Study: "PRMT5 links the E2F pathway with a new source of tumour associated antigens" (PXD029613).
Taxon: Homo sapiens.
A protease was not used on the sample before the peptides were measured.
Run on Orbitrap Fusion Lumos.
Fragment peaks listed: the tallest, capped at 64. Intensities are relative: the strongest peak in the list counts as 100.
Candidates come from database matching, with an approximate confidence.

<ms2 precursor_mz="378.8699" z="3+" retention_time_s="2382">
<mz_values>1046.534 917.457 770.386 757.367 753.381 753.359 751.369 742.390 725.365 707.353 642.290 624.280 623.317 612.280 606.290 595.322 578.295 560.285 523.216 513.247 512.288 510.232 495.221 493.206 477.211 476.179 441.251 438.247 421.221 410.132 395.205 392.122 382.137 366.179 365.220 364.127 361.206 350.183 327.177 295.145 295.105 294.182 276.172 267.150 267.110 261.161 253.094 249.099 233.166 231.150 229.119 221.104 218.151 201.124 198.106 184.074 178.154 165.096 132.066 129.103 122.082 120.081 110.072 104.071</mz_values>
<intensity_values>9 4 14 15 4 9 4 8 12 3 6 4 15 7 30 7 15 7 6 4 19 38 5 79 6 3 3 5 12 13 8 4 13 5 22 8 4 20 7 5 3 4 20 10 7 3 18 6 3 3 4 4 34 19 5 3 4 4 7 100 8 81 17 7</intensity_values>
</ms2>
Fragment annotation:
110.072  immonium H
120.081  immonium F
198.106  b3++
201.124  y2-NH3
218.151  y2
229.119  internal DL
233.166  internal LF-CO
249.099  internal EH-H2O
253.094  internal HD
261.161  internal LF
267.110  internal EH
267.150  internal FF-CO
276.172  internal FK
295.145  internal FF
364.127  internal EHD-H2O
365.220  y3
366.179  internal HDL
382.137  internal EHD
395.205  b3
493.206  b4-NH3
495.221  internal EHDL
510.232  b4
512.288  y4
513.247  internal HDLF
595.322  a5
606.290  b5-NH3
623.317  b5
742.390  a6
753.359  b6-NH3
770.386  b6
917.457  b7
Match: KEHDLFFKA (prob. 99%)
Modified residues: none
Chemical formula: C54H79N13O14
Theoretical neutral mass: 1133.5869 Da
Bonds covered: 5 of 8
Protein match: Phospholipid-transporting ATPase IF (ATP11B, Q9Y2G3)
Protein positions: 483-491
Protein's organism: Homo sapiens
Neutral mass: 1133.588 Da